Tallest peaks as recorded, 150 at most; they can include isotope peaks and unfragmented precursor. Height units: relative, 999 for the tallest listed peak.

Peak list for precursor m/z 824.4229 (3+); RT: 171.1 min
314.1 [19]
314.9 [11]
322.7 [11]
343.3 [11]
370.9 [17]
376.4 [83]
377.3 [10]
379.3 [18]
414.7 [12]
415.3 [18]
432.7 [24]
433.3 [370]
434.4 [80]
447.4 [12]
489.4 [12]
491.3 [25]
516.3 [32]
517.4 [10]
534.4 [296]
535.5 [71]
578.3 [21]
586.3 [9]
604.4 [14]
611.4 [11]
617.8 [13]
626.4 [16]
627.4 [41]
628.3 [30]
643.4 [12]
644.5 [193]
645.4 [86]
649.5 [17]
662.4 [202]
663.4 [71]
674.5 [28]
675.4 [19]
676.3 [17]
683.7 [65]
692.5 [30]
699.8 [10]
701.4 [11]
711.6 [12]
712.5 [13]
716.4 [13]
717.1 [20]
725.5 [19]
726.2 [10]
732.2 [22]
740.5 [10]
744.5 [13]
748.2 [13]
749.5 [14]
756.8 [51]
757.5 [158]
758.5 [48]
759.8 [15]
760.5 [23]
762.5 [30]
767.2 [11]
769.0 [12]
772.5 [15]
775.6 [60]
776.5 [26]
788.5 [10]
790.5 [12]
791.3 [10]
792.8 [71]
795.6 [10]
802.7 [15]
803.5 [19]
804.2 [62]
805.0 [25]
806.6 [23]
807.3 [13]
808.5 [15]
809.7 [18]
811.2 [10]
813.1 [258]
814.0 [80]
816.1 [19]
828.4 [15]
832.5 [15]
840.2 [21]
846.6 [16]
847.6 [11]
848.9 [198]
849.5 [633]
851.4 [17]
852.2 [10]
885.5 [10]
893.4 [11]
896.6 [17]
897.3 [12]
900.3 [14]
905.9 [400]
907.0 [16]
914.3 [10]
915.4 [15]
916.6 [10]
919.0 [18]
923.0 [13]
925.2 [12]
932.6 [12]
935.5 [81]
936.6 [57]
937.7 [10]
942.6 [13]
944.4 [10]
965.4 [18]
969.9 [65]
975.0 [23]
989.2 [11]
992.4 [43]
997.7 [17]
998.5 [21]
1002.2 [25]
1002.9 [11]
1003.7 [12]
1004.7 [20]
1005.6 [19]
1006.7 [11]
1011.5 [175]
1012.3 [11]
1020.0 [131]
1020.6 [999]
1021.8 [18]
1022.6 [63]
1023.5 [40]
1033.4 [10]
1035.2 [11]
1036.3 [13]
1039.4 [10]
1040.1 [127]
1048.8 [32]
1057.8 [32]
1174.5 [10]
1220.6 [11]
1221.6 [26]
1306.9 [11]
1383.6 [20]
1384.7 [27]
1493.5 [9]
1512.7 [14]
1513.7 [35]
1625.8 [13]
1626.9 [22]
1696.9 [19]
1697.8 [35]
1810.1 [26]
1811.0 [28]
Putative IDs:
* YPQC(+57.02)LC(+57.02)LSPTYELALQTGK(+229.16) | 0.99
Modifications: carbamidomethylation on C4, carbamidomethylation on C6 and a TMT 6/10/11-plex tag on K19
Chemical formula: C107[13C]4H176N25[15N]O33S2
Error: +1.2 ppm
Bond coverage: 9 of 18
Neutral mass: 2470.247 Da
Order not fixed by the main ion series: Y1-L5, C6-L7, P9-Y11, L13-A14, L15-Q16
Fragment assignments: 376.4 -> y1, 377.3 -> y1 13C, 433.3 -> y2, 434.4 -> y2 13C, 516.3 -> y3-H2O, 517.4 -> y3-H2O 13C, 534.4 -> y3, 535.5 -> y3 13C, 644.5 -> y4-H2O, 662.4 -> y4 or b5, 692.5 -> b11²⁺, 756.8 -> b12²⁺, 757.5 -> y5-H2O, 758.5 -> y5-H2O 13C, 775.6 -> y5, 776.5 -> y5 13C, 848.9 -> b14²⁺, 905.9 -> y14²⁺ or b15²⁺, 935.5 -> b7, 936.6 -> b7 13C, 1011.5 -> b17-H2O²⁺ or b17-NH3²⁺, 1020.0 -> b17²⁺, 1022.6 -> b8, 1023.5 -> b8 13C, 1048.8 -> b18²⁺, 1810.1 -> y14, 1811.0 -> y14 13C

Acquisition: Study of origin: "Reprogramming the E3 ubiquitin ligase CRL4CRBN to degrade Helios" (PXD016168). Source species: Homo sapiens. Experimental condition: run type: fraction series; strain: Jurkat; material: cells; health: T-cell acute lymphoblastic leukemia cell line; time: 4 hours; tmt channels: vehicle (DMSO) x3, ALV1 1 µM, ALV2 1 µM; fraction: 15. The proteins were cleaved with trypsin. The spectra come from Orbitrap Fusion Lumos, and fragmentation was by CID. Expect fragment mass errors of up to 0.5 m/z.